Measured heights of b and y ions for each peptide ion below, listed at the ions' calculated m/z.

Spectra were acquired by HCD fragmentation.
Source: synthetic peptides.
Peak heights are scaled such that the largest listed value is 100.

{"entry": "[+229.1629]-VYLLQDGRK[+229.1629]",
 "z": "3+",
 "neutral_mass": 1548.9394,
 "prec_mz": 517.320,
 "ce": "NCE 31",
 "peakList": [[295.203, 100, "y3++"], [329.239, 7, "b1"], [352.716, 2, "y4++"], [376.276, 7, "y1"], [473.288, 1, "y6++"], [492.302, 8, "b2"], [529.830, 2, "y7++"], [587.843, 2, "b8++"], [589.398, 1, "y3"], [605.386, 17, "b3"], [611.361, 14, "y8++"], [718.470, 10, "b4"], [846.529, 2, "b5"], [961.556, 27, "b6"]]}

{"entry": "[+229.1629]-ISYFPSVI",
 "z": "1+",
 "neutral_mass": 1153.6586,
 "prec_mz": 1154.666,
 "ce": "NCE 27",
 "peakList": [[343.254, 13, "b1"], [415.255, 9, "y4"], [430.286, 11, "b2"], [562.324, 4, "y5"], [593.350, 35, "b3"], [740.418, 100, "b4"], [837.471, 3, "b5"], [924.503, 10, "b6"], [1023.571, 21, "b7"]]}

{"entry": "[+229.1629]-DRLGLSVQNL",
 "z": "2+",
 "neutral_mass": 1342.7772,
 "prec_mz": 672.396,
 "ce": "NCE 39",
 "peakList": [[132.102, 21, "y1"], [246.145, 23, "y2"], [345.197, 35, "b1"], [374.203, 4, "y3"], [392.748, 14, "b5++"], [436.264, 89, "b6++"], [485.798, 38, "b7++"], [501.298, 14, "b2"], [549.827, 100, "b8++"], [606.849, 46, "b9++"], [614.382, 2, "b3"], [671.404, 5, "b4"], [673.388, 1, "y6"], [784.488, 8, "b5"], [871.520, 21, "b6"], [970.588, 15, "b7"], [999.595, 9, "y9"], [1098.647, 9, "b8"], [1212.690, 2, "b9"]]}

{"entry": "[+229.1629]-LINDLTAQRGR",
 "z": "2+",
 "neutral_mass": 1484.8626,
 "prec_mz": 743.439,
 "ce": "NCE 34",
 "peakList": [[175.119, 24, "y1"], [232.140, 18, "y2"], [343.254, 86, "b1"], [388.242, 4, "y3"], [401.238, 6, "y7++"], [456.338, 26, "b2"], [570.381, 10, "b3"], [587.337, 5, "y5"], [627.872, 8, "b9++"], [656.383, 8, "b10++"], [685.408, 100, "b4"], [798.492, 19, "b5"], [801.469, 31, "y7"], [899.540, 19, "b6"], [916.496, 6, "y8"], [1030.539, 7, "y9"], [1098.636, 7, "b8"], [1143.623, 9, "y10"], [1254.737, 4, "b9"]]}

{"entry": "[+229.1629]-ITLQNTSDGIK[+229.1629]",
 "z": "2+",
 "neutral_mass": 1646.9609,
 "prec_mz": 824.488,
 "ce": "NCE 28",
 "peakList": [[343.254, 46, "b1"], [376.276, 41, "y1"], [444.302, 20, "b2"], [489.360, 3, "y2"], [546.381, 100, "y3"], [557.386, 21, "b3"], [653.364, 1, "y10++"], [661.408, 7, "y4"], [685.445, 19, "b4"], [748.440, 10, "y5"], [799.488, 9, "b5"], [849.488, 11, "y6"], [900.535, 8, "b6"], [963.531, 14, "y7"], [987.567, 2, "b7"], [1091.589, 12, "y8"], [1102.594, 45, "b8"], [1159.616, 5, "b9"], [1204.673, 7, "y9"], [1272.700, 10, "b10"], [1305.721, 23, "y10"]]}

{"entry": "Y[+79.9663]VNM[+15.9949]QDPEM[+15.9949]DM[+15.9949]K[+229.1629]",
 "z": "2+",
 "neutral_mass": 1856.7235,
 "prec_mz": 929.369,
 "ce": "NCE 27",
 "peakList": [[343.105, 10, "b2"], [376.276, 13, "y1"], [457.148, 12, "b3"], [506.238, 11, "y6++"], [523.311, 10, "y2"], [604.184, 32, "b4"], [638.338, 8, "y3"], [701.299, 13, "y9++"], [732.242, 12, "b5"], [758.320, 57, "y10++"], [785.373, 10, "y4"], [847.269, 32, "b6"], [1011.469, 100, "y6"], [1126.496, 35, "y7"], [1254.554, 9, "y8"]]}

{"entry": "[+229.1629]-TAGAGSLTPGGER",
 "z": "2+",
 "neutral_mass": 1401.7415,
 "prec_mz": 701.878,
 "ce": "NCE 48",
 "peakList": [[175.119, 100, "y1"], [304.162, 6, "y2"], [331.218, 61, "b1"], [361.183, 9, "y3"], [402.255, 26, "b2"], [418.204, 5, "y4"], [437.225, 5, "y9++"], [459.276, 32, "b3"], [515.257, 37, "y5"], [530.314, 20, "b4"], [587.335, 33, "b5"], [616.305, 4, "y6"], [674.367, 42, "b6"], [729.389, 3, "y7"], [787.451, 8, "b7"], [816.421, 2, "y8"], [873.442, 3, "y9"], [888.499, 3, "b8"], [944.480, 1, "y10"], [1001.501, 4, "y11"], [1072.538, 4, "y12"]]}